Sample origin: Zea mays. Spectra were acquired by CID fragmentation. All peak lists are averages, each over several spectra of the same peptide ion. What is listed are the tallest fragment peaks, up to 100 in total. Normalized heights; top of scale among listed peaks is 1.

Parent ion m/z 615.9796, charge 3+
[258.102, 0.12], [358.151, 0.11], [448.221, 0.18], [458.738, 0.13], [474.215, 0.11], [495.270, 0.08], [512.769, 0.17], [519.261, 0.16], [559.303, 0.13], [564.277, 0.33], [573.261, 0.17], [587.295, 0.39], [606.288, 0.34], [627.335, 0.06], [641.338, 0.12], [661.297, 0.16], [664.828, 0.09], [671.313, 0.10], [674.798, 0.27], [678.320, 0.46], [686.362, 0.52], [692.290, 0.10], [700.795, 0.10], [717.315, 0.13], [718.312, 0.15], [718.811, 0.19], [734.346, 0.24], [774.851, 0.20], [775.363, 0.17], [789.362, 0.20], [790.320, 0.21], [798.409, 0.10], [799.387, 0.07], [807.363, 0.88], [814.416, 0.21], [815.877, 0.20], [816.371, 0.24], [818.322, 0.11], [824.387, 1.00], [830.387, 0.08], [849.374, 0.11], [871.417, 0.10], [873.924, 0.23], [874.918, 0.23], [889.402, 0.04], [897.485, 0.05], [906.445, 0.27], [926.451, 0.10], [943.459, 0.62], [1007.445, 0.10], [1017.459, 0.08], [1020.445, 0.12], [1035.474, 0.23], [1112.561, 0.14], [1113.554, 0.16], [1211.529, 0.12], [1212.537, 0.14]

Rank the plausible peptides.
1. VVVLSHGFGTDQSAWSR (prob. 0.99)

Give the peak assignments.
824.387 [y15(2+)] | 606.288 [y5] | 674.798 [y12(2+)] | 816.371 [y15-NH3(2+) iso1] | 734.346 [y6] | 873.924 [y16(2+)] | 774.851 [y14(2+)] | 815.877 [y15-NH3(2+)] | 718.811 [y13(2+) iso1] | 448.221 [y3] | 775.363 [y14(2+) iso1] | 1113.554 [b11 iso1] | 519.261 [y4] | 718.312 [y13(2+)] | 1212.537 [y11 iso1] | 1112.561 [b11] | 717.315 [y6-NH3] | 1211.529 [y11] | 849.374 [y7] | 1007.445 [y9]

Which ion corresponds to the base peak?
m/z 824.387 is identified as y15(2+), representing the last 15 residues (VLSHGFGTDQSAWSR), charge 2+.

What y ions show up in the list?
y3, y4, y5, y6, y7, y9, y11, y12, y13, y14, y15 and y16.